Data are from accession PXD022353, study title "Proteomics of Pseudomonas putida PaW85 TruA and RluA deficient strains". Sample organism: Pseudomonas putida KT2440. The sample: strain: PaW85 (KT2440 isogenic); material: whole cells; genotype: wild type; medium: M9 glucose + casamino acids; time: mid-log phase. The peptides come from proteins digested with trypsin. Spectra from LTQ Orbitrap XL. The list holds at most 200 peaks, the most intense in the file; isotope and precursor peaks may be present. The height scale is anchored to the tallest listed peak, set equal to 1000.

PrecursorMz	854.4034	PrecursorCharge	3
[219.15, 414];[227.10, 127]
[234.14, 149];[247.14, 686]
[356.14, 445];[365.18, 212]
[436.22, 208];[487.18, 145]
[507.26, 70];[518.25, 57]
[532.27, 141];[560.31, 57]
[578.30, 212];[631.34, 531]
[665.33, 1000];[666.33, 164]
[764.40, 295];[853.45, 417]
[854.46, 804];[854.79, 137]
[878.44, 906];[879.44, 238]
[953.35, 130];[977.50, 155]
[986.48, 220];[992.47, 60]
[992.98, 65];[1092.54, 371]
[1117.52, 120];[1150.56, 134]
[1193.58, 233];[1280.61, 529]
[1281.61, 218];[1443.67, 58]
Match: VFLEAAPEEMYSTDVNVSAAAMSK with an M+1 precursor (90%)
Modifications: none
Chemical formula: C111H174N26O39S2
Calculated mass: 2559.1873 Da
Order not shown by the fragments: V1-F2, L3-A6, P7-E9, Y11-S12, S23-K24
Peaks accounted for: 665.33 [y(7)]; 878.44 [y(9)]; 247.14 [b(2)]; 631.34 [b(6)]; 356.14 [internal PEE]; 219.15 [a(2)]; 1092.54 [y(11)]; 764.40 [y(8)]; 879.44 [y(9) M+1]; 1193.58 [y(12)]; 986.48 [b(9)]; 365.18 [y(3)]; 578.30 [y(6)]; 436.22 [y(4)]; 666.33 [y(7) M+1]; 977.50 [y(10)]; 234.14 [y(2)]; 487.18 [internal PEEM]; 227.10 [internal PE]; 1117.52 [b(10)]; 507.26 [y(5)]; 1443.67 [y(14)]